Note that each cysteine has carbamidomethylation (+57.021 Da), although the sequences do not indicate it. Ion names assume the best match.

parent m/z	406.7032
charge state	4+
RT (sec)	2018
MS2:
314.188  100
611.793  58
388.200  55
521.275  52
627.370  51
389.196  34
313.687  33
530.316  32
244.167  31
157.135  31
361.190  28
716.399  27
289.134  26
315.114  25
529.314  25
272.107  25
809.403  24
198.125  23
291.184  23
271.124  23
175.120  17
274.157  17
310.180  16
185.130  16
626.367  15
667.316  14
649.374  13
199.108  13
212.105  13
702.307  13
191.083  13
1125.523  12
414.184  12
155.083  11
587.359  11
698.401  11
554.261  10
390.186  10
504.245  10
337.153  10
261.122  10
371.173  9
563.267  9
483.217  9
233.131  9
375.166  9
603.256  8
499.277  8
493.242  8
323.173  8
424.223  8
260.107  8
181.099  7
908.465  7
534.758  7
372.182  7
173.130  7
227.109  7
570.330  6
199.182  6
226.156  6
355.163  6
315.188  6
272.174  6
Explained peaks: 310.180: y2, 315.114: int. PGC, 414.184: int. PGCV, 424.223: y3, 493.242: b12^3+, 499.277: b4, 504.245: y12^3+, 521.275: y4, 534.758: y8^2+, 563.267: y9^2+, 611.793: y10^2+, 649.374: y5, 809.403: y6, 908.465: y7, 1125.523: y9
Assignment: LCKPGCVCKPNYK - high
Share of listed intensity explained: 23%; Bond coverage: 11 of 12; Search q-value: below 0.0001; Observed mass: 1622.784 Da

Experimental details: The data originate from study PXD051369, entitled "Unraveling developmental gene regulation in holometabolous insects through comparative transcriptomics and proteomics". Sample species: Bombyx mori. The sample: material: whole animal; time: egg, freshly laid (white); stage: egg. Cleavage enzyme: trypsin. MS2 spectra: HCD, acquired on Orbitrap Exploris 480.